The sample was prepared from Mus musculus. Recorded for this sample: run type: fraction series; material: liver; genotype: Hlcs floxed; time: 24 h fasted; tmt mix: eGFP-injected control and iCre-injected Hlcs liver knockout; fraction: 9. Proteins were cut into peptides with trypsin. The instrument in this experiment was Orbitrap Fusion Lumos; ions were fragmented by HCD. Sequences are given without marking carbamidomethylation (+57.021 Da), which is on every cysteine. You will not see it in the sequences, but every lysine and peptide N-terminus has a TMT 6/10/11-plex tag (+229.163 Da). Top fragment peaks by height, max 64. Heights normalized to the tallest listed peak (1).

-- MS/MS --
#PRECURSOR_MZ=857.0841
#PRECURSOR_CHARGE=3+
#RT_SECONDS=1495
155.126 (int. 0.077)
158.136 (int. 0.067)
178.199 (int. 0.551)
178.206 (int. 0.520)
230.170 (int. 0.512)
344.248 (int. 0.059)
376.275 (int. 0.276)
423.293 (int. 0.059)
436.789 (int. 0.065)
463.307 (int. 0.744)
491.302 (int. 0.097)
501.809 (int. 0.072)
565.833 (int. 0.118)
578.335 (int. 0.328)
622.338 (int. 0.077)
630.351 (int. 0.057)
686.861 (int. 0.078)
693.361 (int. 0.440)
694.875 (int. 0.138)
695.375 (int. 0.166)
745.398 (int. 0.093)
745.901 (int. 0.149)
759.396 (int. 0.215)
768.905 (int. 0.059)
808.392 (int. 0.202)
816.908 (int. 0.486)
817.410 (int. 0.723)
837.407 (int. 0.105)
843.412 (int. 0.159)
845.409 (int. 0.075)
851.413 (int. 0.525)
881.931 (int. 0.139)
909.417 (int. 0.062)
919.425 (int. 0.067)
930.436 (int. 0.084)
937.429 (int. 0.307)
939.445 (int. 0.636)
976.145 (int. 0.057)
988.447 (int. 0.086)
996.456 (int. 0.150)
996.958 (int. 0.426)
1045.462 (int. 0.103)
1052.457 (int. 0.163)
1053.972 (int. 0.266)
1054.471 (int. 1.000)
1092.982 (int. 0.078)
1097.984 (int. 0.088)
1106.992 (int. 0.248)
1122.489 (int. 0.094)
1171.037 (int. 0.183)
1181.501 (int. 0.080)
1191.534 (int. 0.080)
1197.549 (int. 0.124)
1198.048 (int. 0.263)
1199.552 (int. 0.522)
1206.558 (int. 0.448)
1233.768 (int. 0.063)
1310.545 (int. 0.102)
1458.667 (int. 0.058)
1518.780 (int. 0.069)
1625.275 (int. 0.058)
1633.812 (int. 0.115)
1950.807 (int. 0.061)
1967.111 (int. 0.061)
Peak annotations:
376.275 → y1 +K
463.307 → y2 +S
578.335 → y3 +D
693.361 → y4 +D
808.392 → y5 +D
937.429 → y6 +E
1052.457 → y7 +D
1181.501 → y8 +E
1310.545 → y9 +E
436.789 → b3^2 +RKE
565.833 → b5^2 +EE
630.351 → b6^2 +E
694.875 → b7^2 +E
759.396 → b8^2 +E
816.908 → b9^2 +D
996.456 → b12^2 +EDD
1053.972 → b13^2 +D
919.425 → y6-18
930.436 → b11-17^2
1045.462 → b13-17^2
851.413 → precursor-17^3
745.398 → KEEE internal
230.170 → whole tag
695.375 → b7^2+i
817.410 → b9^2+i
First choice: RKEEEEEEDEDDDSK
Certainty: confident
Also possible: none
Modifications: only the fixed ones | Mass error: +0.8 ppm | Protein: Chromodomain-helicase-DNA-binding protein 4 (Chd4, Q6PDQ2) | Species: Mus musculus | Observed mass: 2568.230 Da | Residues whose order the peaks leave open: R1-E3